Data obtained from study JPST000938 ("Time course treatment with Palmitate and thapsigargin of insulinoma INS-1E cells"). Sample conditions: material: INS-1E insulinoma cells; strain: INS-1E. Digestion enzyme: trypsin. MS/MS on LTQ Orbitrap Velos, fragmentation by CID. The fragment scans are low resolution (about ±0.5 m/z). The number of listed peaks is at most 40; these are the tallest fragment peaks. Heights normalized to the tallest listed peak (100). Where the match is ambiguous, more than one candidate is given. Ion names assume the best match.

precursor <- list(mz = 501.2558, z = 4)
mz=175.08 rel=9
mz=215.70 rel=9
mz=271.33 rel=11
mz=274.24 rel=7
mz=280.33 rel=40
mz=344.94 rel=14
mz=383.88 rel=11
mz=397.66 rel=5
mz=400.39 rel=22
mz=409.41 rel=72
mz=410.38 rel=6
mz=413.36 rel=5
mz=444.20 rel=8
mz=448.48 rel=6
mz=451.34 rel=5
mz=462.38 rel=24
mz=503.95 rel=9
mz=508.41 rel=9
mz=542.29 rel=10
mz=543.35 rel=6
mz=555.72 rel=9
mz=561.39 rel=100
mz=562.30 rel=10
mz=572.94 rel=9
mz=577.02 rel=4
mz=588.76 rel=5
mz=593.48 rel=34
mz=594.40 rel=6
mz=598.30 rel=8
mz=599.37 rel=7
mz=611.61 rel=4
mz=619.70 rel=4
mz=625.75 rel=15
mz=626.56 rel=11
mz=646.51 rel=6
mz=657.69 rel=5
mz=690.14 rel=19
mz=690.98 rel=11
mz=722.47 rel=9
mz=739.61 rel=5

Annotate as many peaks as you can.
175.08 y1, 274.24 y2, 215.70 y3 2+, 280.33 y4 2+, 344.94 y5 2+, 409.41 y6 2+, 462.38 b5 2+, 593.48 b7 2+, 657.69 b8 2+, 722.47 b9 2+, 400.39 y6-H2O 2+, 542.29 y4-NH3 or b2-H2O

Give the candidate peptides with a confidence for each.
(itraq8)-RVSFEM(ox)DEEERVR
Confidence: almost certain
Competing matches: none found

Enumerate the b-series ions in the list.
b5, b7, b8 and b9.

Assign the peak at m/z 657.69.
m/z 657.69 is identified as b8 2+, representing the first 8 residues (RVSFEMDE), charge 2+.

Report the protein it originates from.
MICOS complex subunit Mic25 (Chchd6, D4A7N1, Rattus norvegicus), residues 11 to 23.